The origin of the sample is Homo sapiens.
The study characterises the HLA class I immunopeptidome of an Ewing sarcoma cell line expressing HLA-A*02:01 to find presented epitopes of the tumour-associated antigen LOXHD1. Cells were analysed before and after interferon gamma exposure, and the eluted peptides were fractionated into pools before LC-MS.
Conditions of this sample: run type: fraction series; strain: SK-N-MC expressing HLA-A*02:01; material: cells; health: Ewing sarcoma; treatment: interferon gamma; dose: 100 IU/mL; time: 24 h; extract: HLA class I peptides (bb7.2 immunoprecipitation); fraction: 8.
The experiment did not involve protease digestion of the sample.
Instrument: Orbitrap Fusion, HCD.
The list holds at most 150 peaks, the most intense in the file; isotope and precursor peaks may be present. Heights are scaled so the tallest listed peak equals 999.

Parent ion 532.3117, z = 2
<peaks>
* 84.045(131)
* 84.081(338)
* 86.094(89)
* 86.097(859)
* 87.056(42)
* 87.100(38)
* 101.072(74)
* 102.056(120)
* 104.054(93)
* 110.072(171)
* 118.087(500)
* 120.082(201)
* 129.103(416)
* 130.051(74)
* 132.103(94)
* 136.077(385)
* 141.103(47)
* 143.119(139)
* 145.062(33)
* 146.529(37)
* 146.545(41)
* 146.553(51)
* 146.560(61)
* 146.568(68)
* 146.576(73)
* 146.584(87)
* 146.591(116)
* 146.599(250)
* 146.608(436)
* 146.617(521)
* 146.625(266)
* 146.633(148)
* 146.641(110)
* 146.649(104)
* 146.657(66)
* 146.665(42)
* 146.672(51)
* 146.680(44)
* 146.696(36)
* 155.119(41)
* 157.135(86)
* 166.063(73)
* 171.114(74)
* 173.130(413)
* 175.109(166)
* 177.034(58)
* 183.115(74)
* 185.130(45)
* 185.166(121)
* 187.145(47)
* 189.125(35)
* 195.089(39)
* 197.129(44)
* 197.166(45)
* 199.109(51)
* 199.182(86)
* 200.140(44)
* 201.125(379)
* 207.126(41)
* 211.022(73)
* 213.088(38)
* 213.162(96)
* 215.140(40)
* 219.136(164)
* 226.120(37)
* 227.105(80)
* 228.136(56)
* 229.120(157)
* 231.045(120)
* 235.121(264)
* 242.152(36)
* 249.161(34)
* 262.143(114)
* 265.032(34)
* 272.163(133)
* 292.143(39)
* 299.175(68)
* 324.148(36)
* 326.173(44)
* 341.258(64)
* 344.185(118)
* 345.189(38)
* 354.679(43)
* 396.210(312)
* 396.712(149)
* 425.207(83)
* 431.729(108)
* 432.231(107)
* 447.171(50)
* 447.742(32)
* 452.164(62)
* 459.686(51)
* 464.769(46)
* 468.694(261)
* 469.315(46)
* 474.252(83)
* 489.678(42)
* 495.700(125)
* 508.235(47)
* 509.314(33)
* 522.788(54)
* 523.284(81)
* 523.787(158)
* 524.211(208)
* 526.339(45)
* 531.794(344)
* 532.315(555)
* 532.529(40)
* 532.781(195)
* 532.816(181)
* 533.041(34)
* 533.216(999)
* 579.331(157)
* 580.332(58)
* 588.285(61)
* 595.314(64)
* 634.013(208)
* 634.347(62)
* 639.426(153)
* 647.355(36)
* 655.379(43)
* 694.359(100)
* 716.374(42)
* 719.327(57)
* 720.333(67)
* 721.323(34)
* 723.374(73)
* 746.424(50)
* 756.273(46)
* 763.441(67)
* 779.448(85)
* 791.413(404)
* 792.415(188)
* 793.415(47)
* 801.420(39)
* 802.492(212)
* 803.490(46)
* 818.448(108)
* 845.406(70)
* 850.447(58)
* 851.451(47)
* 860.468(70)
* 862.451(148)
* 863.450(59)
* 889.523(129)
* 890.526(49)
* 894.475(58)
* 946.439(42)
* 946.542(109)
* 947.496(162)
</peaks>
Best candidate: KVIQGLYSGV
Certainty: confident, 99%
PTMs: none
Elemental formula: C49H82N12O14
Theoretical neutral mass: 1062.6073 Da
Precursor mass error: +1.4 ppm
Matched intensity: 25%
Backbone bonds with an ion: 7 of 9
Protein match: Ribonucleoside-diphosphate reductase large subunit (RRM1, P23921)
Location: 42-51
Organism: Homo sapiens
Order not fixed by the main ion series: K1-I3
Fragment assignments: 86.097 (L/I immonium) | 532.315 (prec²⁺) | 118.087 (y1) | 136.077 (Y immonium) | 84.081 (K-NH3 immonium) | 802.492 (b7) | 532.816 (prec²⁺ M+1) | 175.109 (y2) | 639.426 (b6) | 84.045 (Q-NH3 immonium) | 889.523 (b8) | 262.143 (y3) | 946.542 (b9) | 818.448 (y8-H2O) | 425.207 (y4) | 101.072 (Q immonium) | 723.374 (y7) | 299.175 (int. IQG) | 341.258 (b3) | 595.314 (y6) | 890.526 (b8 M+1) | 464.769 (b9-H2O²⁺) | 803.490 (b7 M+1) | 469.315 (b4) | 526.339 (b5) | 87.100 (L/I immonium M+1) | 509.314 (b5-NH3)